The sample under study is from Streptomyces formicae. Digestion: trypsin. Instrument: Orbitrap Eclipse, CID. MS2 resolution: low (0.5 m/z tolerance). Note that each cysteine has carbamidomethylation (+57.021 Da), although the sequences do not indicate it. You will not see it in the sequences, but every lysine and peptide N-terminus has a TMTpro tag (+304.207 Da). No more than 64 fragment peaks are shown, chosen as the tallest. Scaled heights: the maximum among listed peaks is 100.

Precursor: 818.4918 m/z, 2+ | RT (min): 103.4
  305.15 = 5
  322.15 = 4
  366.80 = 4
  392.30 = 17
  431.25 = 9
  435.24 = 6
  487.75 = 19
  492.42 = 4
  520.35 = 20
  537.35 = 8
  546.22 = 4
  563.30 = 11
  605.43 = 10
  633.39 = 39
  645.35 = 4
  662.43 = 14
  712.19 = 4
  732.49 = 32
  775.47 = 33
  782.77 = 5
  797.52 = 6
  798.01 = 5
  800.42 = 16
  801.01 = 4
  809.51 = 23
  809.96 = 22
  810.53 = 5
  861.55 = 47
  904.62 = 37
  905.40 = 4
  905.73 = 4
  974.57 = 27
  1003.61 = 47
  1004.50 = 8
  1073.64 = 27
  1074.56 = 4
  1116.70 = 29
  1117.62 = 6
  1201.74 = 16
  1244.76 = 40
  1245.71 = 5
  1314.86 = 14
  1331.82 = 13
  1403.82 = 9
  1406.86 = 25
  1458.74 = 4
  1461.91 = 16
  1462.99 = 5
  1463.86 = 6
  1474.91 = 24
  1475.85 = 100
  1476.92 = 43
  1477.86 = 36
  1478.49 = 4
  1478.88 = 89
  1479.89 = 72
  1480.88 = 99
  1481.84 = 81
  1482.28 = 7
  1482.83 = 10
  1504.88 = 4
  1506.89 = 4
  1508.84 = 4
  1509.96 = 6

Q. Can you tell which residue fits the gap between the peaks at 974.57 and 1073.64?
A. Spacing 99.07 -> valine (V), residue mass 99.07.

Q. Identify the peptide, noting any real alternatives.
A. SQIVEIVQLFR (prob. 99%)

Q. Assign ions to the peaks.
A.
b5+	861.55
y8+	1003.61
y10+	1244.76
b3+	633.39
y7+	904.62
y6+	775.47
b4+	732.49
y9+	1116.70
b7+	1073.64
b6+	974.57
precursor-H2O++	809.51
b2+	520.35
b1+	392.30
b10+	1461.91
b8+	1201.74
b9+	1314.86
y5+	662.43
y4+	563.30
a3+	605.43
y8+ isotope	1004.50
y3+	435.24
y9+ isotope	1117.62
y2-NH3+	305.15
y10+ isotope	1245.71
b10+ isotope	1462.99
a2+	492.42
b7+ isotope	1074.56
y2+	322.15
y5-NH3+	645.35

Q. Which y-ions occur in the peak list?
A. y2, y3, y4, y5, y6, y7, y8, y9 and y10.

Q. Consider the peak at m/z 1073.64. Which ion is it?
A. m/z 1073.64 is identified as b7+, representing the first 7 residues (SQIVEIV), charge 1+.

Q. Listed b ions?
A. b1, b2, b3, b4, b5, b6, b7, b8, b9 and b10.